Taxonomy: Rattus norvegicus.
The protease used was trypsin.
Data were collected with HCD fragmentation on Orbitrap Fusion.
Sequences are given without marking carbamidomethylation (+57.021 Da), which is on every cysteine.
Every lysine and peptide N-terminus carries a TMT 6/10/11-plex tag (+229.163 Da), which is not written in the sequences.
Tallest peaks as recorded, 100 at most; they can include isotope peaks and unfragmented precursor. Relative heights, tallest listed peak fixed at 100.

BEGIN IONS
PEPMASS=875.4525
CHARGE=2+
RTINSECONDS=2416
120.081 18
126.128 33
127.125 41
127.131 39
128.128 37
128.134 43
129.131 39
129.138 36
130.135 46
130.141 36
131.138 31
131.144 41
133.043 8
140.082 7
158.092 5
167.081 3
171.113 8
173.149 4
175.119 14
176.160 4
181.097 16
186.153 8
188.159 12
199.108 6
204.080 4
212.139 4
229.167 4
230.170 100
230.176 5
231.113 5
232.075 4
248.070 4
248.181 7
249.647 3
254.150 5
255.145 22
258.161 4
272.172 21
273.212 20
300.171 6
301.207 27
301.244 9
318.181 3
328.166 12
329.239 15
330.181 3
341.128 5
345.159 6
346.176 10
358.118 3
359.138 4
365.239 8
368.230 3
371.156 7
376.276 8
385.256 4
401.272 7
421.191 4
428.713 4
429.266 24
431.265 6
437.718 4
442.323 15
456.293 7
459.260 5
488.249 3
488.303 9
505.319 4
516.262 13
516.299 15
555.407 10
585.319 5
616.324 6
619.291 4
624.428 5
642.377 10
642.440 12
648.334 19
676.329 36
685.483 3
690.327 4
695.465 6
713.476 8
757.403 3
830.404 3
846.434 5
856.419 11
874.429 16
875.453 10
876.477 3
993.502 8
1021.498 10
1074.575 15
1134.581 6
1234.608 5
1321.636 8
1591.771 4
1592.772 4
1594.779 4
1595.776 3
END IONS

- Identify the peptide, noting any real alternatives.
  AQSCPTFLCALPR
P(correct): 0.99

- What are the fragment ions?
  [(120.081, "immonium F"), (126.128, "reporter ion"), (127.125, "reporter ion"), (127.131, "reporter ion"), (128.128, "reporter ion"), (128.134, "reporter ion"), (129.131, "reporter ion"), (129.138, "reporter ion"), (130.135, "reporter ion"), (130.141, "reporter ion"), (131.138, "reporter ion"), (131.144, "reporter ion"), (133.043, "immonium C(cam)"), (158.092, "y1-NH3"), (175.119, "y1"), (230.170, "intact tag"), (255.145, "y2-NH3"), (272.172, "y2"), (273.212, "a1"), (301.207, "b1"), (328.166, "int. PTF-H2O"), (341.128, "int. CPT-H2O"), (345.159, "int. LCA"), (346.176, "int. PTF"), (359.138, "int. CPT"), (368.230, "y3-NH3"), (385.256, "y3"), (401.272, "a2"), (421.191, "int. FLC"), (429.266, "b2"), (456.293, "y4"), (459.260, "int. PTFL"), (488.303, "a3"), (516.299, "b3"), (616.324, "y5"), (619.291, "int. PTFLC"), (648.334, "a4"), (676.329, "b4"), (690.327, "int. PTFLCA"), (856.419, "b6-H2O"), (875.453, "precursor++"), (993.502, "a7"), (1021.498, "b7"), (1074.575, "y9"), (1134.581, "b8"), (1234.608, "y10"), (1321.636, "y11")]

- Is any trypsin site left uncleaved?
  No.